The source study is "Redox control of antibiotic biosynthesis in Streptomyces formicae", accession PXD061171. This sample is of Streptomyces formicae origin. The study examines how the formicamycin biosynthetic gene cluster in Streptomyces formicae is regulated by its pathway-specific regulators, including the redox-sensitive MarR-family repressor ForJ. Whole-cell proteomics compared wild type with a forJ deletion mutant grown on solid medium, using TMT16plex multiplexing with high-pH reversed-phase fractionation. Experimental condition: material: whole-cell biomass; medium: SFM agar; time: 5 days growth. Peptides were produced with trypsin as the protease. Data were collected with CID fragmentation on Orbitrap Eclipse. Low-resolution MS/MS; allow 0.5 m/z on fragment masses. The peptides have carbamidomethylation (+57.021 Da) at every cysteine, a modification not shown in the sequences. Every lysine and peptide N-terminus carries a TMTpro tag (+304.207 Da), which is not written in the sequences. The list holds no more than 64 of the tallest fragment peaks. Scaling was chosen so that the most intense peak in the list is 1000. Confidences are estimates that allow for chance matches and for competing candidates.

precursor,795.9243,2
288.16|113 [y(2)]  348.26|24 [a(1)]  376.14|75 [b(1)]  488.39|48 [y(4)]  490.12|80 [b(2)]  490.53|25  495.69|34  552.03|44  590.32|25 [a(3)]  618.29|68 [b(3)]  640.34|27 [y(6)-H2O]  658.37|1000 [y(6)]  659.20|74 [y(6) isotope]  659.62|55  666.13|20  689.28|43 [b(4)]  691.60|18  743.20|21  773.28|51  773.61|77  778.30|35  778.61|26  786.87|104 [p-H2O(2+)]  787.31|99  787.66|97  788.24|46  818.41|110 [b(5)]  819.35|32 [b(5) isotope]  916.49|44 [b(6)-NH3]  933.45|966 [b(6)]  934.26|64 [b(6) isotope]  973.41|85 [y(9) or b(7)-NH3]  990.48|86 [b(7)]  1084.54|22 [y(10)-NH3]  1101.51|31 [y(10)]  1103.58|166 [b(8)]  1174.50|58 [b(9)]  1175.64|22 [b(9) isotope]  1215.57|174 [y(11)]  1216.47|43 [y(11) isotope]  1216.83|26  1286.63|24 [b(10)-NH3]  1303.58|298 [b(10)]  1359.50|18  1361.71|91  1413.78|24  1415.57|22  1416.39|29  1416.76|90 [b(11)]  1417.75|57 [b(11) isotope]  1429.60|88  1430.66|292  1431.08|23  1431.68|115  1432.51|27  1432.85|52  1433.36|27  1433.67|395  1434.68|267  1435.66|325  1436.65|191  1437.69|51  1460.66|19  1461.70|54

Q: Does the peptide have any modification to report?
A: No modifications to list.

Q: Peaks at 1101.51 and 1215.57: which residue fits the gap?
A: gap=114.06; residue=asparagine (N); residue mass=114.04

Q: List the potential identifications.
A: ANQAEDGIAELR [0.99]

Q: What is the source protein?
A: Cell division protein FtsZ (ftsZ, A0A291Q5K3), residues 141 to 152.

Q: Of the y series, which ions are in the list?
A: y2, y4, y6, y10 and y11.

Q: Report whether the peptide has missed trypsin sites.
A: It has none.